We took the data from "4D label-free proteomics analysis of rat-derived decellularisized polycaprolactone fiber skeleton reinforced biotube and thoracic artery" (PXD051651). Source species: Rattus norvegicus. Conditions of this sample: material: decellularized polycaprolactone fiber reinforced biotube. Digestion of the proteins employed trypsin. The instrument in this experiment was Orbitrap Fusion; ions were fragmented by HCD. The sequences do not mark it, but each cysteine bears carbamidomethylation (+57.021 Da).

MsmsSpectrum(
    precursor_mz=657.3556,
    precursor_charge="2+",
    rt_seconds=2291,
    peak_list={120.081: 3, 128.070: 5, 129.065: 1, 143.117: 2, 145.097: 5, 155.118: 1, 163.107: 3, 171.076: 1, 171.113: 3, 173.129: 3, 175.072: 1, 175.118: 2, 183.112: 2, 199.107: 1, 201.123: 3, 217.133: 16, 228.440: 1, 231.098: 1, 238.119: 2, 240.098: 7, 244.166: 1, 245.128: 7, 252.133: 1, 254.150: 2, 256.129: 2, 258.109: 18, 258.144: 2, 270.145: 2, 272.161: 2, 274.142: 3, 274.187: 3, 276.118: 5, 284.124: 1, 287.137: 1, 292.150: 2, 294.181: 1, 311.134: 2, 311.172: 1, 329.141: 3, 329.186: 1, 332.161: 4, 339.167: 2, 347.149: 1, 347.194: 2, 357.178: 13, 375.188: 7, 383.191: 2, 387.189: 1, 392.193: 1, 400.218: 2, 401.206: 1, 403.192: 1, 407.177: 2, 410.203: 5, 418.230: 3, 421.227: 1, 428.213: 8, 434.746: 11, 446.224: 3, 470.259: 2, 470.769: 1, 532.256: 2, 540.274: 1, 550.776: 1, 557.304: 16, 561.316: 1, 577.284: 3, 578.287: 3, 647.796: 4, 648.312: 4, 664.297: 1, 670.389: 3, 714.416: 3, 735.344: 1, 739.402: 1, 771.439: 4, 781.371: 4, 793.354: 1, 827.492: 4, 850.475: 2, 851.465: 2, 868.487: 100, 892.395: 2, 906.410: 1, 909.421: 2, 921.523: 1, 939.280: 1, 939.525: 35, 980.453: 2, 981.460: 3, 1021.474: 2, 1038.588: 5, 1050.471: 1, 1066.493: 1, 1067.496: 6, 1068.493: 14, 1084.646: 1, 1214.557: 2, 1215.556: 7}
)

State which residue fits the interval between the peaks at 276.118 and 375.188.
Observed 99.070, residue mass 99.068, matched to valine (V).

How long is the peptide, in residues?
13 residues long.

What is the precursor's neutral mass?
With 1.00728 as the proton mass, (m/z − 1.00728) × 2 = 1312.697 Da.

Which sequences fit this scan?
SSTVAPTLPGEVR, almost certain, 99%

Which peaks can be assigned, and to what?
int VA-CO = 143.12, int VA = 171.11, int TV-CO = 173.13, b2 = 175.07, y1 = 175.12, int TV-H2O = 183.11, int PT = 199.11, int TV = 201.12, int APT-H2O = 252.13, int TVA-H2O = 254.15, b3-H2O = 258.11, int APT = 270.15, int TVA = 272.16, y2 = 274.19, b3 = 276.12, int PGE = 284.12, a4 = 347.19, b4-H2O = 357.18, b4 = 375.19, int PGEV = 383.19, a5 = 418.23, b5-H2O = 428.21, y8(2+) = 434.75, b5 = 446.22, y9(2+) = 470.26, y5-NH3 = 540.27, y5 = 557.30, y11-H2O(2+) = 561.32, y6 = 670.39, b8-H2O = 739.40, y7 = 771.44, y8-H2O = 850.48, y8-NH3 = 851.47, y8 = 868.49, y9-H2O = 921.52, y9 = 939.53, y10 = 1038.59

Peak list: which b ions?
b2, b3, b4 and b5.

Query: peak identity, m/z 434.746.
Identity of m/z 434.746: y8(2+) - the last 8 residues (PTLPGEVR), charge 2+.

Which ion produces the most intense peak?
Ion: y8. m/z: 868.487. Corresponds to the last 8 residues (PTLPGEVR), charge 1+.

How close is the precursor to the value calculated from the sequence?
The expected m/z is 657.3566, making the error -1.5 ppm.